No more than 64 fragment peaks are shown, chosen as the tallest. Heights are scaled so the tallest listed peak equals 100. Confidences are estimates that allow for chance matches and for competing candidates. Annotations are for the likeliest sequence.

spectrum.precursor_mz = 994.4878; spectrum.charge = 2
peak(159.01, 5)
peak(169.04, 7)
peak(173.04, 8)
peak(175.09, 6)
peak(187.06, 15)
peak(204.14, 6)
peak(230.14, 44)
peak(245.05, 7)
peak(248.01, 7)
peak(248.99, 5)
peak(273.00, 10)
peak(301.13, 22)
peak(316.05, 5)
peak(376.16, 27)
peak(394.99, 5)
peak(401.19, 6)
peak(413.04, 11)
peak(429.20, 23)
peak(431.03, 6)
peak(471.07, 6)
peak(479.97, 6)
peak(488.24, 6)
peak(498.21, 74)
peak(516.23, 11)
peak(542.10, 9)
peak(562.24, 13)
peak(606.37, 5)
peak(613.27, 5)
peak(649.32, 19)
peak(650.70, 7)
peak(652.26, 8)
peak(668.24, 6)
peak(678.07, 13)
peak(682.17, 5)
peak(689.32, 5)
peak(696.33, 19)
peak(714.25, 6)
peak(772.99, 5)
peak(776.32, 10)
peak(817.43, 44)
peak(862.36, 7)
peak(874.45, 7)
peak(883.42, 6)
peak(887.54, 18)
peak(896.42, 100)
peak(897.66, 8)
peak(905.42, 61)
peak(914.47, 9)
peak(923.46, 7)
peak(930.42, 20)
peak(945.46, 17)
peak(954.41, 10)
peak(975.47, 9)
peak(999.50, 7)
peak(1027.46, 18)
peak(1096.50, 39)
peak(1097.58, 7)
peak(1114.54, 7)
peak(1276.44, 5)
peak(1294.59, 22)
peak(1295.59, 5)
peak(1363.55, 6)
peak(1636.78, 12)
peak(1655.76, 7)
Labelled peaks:
  376.16 y(1)
  562.24 y(2)
  649.32 y(3)
  817.43 y(5)
  930.42 y(6)
  301.13 b(1)
  429.20 b(2)
  999.50 y(7)-H3PO4
  1096.50 y(8)-H3PO4
  1294.59 y(10)-H3PO4
  498.21 b(3)-H3PO4
  696.33 b(5)-H3PO4
  776.32 b(5)-H2O
  874.45 b(6)-NH3
  273.00 a(1)
  401.19 a(2)
  945.46 precursor-H3PO4++
  159.01 immonium W
Proposed sequence: (+229.16)-AQS(+79.97)PTPS(+79.97)LPASWK(+229.16) (confidence 0.50); (+229.16)-AQS(+79.97)PT(+79.97)PSLPASWK(+229.16) (confidence 0.35); (+229.16)-AQSPT(+79.97)PS(+79.97)LPASWK(+229.16) (confidence 0.10)
The fragments leave the site open.
From protein: Synaptopodin-2 (SYNPO2, Q9UMS6)
Protein positions: 900-912
Neutral mass: 1986.961 Da

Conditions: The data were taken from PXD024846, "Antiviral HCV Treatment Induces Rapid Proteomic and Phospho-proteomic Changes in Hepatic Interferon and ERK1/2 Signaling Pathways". The sample was prepared from Homo sapiens. Sample details: material: liver biopsy; clinical group: chronic hepatitis C virus infection; treatment: before and after direct-acting antiviral therapy mixed in TMT plex. Tandem mass spectra were obtained on Orbitrap Fusion. Fragment masses are of low resolution, good to about 0.5 m/z.